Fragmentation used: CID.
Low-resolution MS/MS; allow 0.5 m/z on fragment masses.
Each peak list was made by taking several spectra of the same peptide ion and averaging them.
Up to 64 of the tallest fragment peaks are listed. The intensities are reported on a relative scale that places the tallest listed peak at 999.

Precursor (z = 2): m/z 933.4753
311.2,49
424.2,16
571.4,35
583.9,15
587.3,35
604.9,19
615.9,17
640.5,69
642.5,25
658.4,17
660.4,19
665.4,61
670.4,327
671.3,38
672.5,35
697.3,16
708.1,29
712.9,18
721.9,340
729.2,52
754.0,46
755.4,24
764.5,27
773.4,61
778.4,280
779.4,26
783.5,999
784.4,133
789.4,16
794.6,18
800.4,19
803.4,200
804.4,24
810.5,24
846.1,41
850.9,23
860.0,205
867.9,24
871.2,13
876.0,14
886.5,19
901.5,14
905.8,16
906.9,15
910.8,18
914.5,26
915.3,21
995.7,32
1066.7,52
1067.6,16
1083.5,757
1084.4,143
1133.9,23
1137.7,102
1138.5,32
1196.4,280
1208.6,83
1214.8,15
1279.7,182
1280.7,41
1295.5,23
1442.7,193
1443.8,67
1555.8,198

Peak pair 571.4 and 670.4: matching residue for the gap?
The step is 99.0; valine (V) has residue mass 99.1 and matches it.

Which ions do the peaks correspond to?
y(2) 311.2 | y(3) 424.2 | b(4) 571.4 | y(4) 587.3 | a(5) 642.5 | y(5) 658.4 | b(5) 670.4 | b(5) M+1 671.3 | b(13)++ 721.9 | y(6) 729.2 | a(6) 755.4 | b(14)++ 778.4 | b(6) 783.5 | b(6) M+1 784.4 | y(7) 800.4 | b(15)++ 860.0 | b(8) 995.7 | b(9) 1066.7 | b(9) M+1 1067.6 | y(10) 1083.5 | y(10) M+1 1084.4 | b(10) 1137.7 | b(10) M+1 1138.5 | y(11) 1196.4 | b(11) 1208.6 | b(12) 1279.7 | b(12) M+1 1280.7 | y(12) 1295.5 | b(13) 1442.7 | b(13) M+1 1443.8 | b(14) 1555.8

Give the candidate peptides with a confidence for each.
1. RDWLVIPDAAAAYIYE - 99%

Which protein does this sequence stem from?
Apovitellenin-1 (P02659), residues 33 to 48.

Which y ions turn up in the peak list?
y2, y3, y4, y5, y6, y7, y10, y11 and y12.

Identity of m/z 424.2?
m/z 424.2 is due to y(3), that is, the last 3 residues (IYE), charge 1+.

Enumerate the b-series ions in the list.
b4, b5, b6, b8, b9, b10, b11, b12, b13, b14 and b15.